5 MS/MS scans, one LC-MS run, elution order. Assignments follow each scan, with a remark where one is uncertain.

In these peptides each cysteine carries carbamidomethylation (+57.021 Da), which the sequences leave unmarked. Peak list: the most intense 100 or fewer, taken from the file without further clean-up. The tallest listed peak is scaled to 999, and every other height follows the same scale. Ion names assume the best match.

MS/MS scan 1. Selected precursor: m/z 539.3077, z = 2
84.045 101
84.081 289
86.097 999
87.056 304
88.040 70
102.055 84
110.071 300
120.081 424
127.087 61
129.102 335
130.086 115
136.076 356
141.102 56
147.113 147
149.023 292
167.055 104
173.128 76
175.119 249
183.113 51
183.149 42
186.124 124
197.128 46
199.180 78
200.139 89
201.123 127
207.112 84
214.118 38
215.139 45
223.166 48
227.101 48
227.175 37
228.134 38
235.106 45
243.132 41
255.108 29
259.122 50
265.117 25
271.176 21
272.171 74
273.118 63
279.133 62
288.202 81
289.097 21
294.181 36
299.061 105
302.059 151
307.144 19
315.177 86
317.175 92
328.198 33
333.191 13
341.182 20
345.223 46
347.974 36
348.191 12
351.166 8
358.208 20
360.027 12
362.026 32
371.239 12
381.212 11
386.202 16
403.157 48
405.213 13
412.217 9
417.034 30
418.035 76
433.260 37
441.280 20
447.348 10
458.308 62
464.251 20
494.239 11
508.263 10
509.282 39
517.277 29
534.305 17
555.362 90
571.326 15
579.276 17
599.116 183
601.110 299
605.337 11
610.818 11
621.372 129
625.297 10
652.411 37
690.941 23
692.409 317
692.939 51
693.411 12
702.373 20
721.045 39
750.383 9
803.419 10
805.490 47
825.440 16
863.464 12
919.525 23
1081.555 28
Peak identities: 175.12 = y1 +R | 288.20 = y2 +L | 345.22 = y3 +G | 458.31 = y4 +I | 621.37 = y5 +Y | 692.41 = y6 +A | 805.49 = y7 +I | 919.53 = y8 +N | 273.12 = b3 +ASN | 386.20 = b4 +I | 271.18 = y2-NH3 | 328.20 = y3-NH3 | 441.28 = y4-NH3 | 255.11 = b3-H2O | 358.21 = a4 | 348.19 = IAY internal | 405.21 = AYIG internal | 86.10 = L/I immonium | 87.06 = N immonium | 136.08 = Y immonium | 693.41 = y6 isotope
ID: ASNIAYIGLR - secure, 99%
Bonds covered: 8 of 9
Residues whose order the peaks leave open: A1-S2

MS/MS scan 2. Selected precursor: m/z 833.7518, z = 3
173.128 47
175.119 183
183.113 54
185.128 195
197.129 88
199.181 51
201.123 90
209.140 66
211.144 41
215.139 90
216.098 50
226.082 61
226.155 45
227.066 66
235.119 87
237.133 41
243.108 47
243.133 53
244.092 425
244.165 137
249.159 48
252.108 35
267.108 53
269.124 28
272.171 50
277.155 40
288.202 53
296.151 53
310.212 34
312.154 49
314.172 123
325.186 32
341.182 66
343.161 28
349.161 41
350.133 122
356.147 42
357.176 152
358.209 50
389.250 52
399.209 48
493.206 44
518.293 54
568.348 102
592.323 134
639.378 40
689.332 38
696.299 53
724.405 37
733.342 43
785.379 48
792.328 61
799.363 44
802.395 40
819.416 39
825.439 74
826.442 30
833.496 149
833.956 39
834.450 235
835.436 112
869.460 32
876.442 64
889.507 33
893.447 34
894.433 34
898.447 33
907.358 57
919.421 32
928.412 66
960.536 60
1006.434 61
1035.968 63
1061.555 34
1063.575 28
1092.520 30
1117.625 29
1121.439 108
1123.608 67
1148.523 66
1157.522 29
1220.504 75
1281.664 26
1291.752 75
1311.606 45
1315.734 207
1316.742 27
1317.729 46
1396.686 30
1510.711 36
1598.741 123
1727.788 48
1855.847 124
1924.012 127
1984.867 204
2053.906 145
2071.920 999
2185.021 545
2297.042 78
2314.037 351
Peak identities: 244.17 = y2 +PK | 358.21 = y3 +N | 592.32 = y5 +PH | 893.45 = y8 +TEA | 1315.73 = y12 | 244.09 = b2 +DQ | 357.18 = b3 +L | 226.16 = y2-H2O | 341.18 = y3-NH3 | 226.08 = b2-H2O | 227.07 = b2-NH3 | 216.10 = a2 | 1316.74 = y12 isotope
ID: DQLMVNSEEHPVLLTEAPHNPK selected as M+1 - probable, 85%
Bonds covered: 7 of 21
Protein match: Actin, putative (G4LW08)
Residues whose order the peaks leave open: D1-Q2, M4-H10, P11-L14, T15-A17, P18-H19, P21-K22

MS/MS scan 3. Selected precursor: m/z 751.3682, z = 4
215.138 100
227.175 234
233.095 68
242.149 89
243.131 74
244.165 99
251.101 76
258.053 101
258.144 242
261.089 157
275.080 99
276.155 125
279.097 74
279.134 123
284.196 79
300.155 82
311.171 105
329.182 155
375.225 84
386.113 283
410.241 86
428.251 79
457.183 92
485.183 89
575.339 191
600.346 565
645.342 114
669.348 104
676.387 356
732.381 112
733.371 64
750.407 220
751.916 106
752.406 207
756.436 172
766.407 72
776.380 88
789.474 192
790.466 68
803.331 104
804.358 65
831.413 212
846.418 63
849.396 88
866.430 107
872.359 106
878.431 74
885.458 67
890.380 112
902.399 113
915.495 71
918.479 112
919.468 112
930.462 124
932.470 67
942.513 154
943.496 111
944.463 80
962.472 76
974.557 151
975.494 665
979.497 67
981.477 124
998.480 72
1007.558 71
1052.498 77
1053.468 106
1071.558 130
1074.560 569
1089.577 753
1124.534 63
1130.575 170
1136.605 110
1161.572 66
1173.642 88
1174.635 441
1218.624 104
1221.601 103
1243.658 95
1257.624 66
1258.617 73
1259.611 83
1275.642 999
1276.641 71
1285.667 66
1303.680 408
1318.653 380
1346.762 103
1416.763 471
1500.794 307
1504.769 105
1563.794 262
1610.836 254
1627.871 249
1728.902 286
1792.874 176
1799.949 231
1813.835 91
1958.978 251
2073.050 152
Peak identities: 1174.64 = y10 | 1303.68 = y11 +E | 1416.76 = y12 +L | 1563.79 = y13 +M(+15.99) | 846.42 = y14^2+ +Q | 1792.87 = y15 +T | 932.47 = y16^2+ +A | 275.08 = b2 +CN | 386.11 = b3 +Q(-17.03) | 485.18 = b4 +V | 866.43 = b8 | 979.50 = b9 +I | 1285.67 = y11-H2O | 1728.90 = y15-CH4SO | 1799.95 = y16-CH4SO | 2073.05 = y18-CH4SO | 258.05 = b2-NH3 | 849.40 = b8-NH3 | 962.47 = b9-NH3 | 457.18 = a4
ID: CNQ(-17.03)VGKPVICATQM(+15.99)LESMTTKPRPTR - outside chance, 30% / CN(-17.03)QVGKPVICATQM(+15.99)LESMTTKPRPTR - outside chance, 10%
The peaks do not settle the modification site.

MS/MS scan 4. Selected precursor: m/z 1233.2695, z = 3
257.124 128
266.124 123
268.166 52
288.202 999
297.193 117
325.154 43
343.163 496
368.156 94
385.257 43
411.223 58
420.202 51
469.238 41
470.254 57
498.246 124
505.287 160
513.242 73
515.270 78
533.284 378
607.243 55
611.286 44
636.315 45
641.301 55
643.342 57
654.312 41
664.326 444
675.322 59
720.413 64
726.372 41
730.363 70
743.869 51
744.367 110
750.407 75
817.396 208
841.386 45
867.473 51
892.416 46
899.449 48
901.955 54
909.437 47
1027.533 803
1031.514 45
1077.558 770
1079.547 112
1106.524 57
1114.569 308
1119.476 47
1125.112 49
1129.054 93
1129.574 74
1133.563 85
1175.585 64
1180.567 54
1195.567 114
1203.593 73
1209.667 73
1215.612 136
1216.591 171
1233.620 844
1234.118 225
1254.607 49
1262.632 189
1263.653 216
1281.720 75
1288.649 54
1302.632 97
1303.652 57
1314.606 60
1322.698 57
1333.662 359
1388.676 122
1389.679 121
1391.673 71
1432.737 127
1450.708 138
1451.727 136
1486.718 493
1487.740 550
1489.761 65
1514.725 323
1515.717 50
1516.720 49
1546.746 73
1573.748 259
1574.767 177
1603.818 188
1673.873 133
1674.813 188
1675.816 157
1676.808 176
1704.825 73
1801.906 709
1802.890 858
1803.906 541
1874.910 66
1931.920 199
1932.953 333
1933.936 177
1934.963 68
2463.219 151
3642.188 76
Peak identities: 643.34 = y5 | 730.36 = y6 +S | 817.40 = y7 +S | 1027.53 = y9 +PL | 1114.57 = y10 +S | 1215.61 = y11 +T | 1302.63 = y12 +S | 1486.72 = y14 +PS | 743.87 = y14^2+ | 1573.75 = y15 +S | 1674.81 = y16 +T | 1874.91 = y18 +SL | 343.16 = b3 +LND | 325.15 = b3-H2O | 909.44 = b8-NH3 | 1676.81 = b14-H2O | 513.24 = QQQQ internal | 744.37 = y14^2+ isotope | 1675.82 = y16 isotope
ID: LNDINDQLQQQQQQQSLTSPSSTSPLSSSIMHR selected as M+1 - uncertain, 60% / LNDIN(+0.98)DQLQQQQQQQSLTSPSSTSPLSSSIMHR - outside chance, 10%
The extra dalton could be deamidation or an isotope peak.

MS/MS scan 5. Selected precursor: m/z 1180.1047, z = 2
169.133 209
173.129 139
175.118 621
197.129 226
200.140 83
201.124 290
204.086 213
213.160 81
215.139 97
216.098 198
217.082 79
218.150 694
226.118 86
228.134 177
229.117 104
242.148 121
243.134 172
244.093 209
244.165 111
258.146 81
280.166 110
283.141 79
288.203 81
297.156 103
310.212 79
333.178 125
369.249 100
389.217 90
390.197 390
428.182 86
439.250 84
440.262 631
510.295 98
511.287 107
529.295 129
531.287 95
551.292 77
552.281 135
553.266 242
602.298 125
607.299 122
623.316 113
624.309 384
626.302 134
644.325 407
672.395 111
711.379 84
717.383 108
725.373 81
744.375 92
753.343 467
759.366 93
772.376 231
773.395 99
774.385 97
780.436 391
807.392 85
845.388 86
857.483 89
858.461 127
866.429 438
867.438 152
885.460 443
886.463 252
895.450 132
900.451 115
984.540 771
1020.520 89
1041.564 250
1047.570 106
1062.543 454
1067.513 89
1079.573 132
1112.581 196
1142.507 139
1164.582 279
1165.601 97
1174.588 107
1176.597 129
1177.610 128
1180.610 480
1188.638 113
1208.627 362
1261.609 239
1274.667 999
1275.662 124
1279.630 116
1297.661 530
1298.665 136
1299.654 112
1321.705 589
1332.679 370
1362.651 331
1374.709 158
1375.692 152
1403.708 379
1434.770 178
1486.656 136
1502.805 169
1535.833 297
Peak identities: 218.15 = y2 +AK | 333.18 = y3 +N(+0.98) | 390.20 = y4 +G | 553.27 = y5 +Y | 624.31 = y6 +A | 753.34 = y7 +E | 866.43 = y8 +L | 1062.54 = y10 +PV | 1176.60 = y11 +N | 1375.69 = y13 +QA | 858.46 = y16^2+ +QIV | 529.30 = b5 | 644.33 = b6 +D | 772.38 = b7 +Q | 885.46 = b8 +I | 984.54 = b9 +V | 1112.58 = b10 +Q | 1297.66 = b12 +AN | 200.14 = y2-H2O | 201.12 = y2-NH3 | 511.29 = b5-H2O | 1165.60 = b11-H2O | 244.09 = GN(+0.98)A internal | 283.14 = ANP internal | 310.21 = PVL internal | 510.30 = PVLEA internal | 867.44 = y8 isotope | 886.46 = b8 isotope | 1177.61 = y11 isotope | 1298.67 = b12 isotope
ID: KGTLEDQIVQANPVLEAYGN(+0.98)AK - secure, 99%
Bonds covered: 15 of 21
Residues whose order the peaks leave open: K1-E5, P13-V14, A21-K22

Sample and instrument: Organism(s): Schistosoma mansoni. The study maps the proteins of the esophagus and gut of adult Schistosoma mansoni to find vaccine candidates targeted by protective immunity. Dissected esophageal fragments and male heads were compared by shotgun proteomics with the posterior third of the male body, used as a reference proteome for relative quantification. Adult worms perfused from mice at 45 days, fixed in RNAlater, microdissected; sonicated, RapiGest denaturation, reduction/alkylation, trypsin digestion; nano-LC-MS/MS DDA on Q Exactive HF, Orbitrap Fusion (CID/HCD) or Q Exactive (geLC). Sample conditions: material: male head; time: adult, 45 days after mouse infection; sex: male. The digest was prepared with trypsin.